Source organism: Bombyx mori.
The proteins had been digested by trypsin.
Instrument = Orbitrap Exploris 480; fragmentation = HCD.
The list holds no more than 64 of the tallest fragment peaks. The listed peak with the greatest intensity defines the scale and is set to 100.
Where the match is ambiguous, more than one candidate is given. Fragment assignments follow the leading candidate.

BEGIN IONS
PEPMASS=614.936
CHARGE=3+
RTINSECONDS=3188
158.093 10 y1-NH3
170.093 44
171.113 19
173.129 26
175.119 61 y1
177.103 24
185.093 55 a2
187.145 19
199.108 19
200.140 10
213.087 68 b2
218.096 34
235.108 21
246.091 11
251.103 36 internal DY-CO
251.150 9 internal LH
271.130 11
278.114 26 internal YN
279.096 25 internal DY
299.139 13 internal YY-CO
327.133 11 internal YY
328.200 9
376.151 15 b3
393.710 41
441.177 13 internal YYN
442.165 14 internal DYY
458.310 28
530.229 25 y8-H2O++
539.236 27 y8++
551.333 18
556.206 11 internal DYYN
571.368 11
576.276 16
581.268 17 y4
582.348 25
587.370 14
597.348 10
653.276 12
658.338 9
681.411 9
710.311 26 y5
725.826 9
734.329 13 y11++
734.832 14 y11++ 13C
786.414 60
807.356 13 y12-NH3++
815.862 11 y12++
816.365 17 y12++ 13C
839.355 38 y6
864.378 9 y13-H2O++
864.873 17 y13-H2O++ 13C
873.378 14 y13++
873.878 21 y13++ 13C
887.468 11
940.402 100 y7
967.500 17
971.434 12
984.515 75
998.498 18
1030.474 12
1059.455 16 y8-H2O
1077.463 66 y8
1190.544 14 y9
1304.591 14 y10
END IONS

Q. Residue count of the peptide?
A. A total of 14 residues.

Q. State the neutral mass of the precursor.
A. With 1.00728 as the proton mass, (m/z − 1.00728) × 3 = 1841.786 Da.

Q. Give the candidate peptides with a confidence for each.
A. PDYYNLHTEENYER (99%)

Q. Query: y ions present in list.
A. y1, y4, y5, y6, y7, y8, y9, y10, y11, y12 and y13.

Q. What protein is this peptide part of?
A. Sex-specific storage-protein 2 (SP2, P20613), residues 316 to 329 (not unique: other genes encoding it, 4).

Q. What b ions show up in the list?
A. b2 and b3.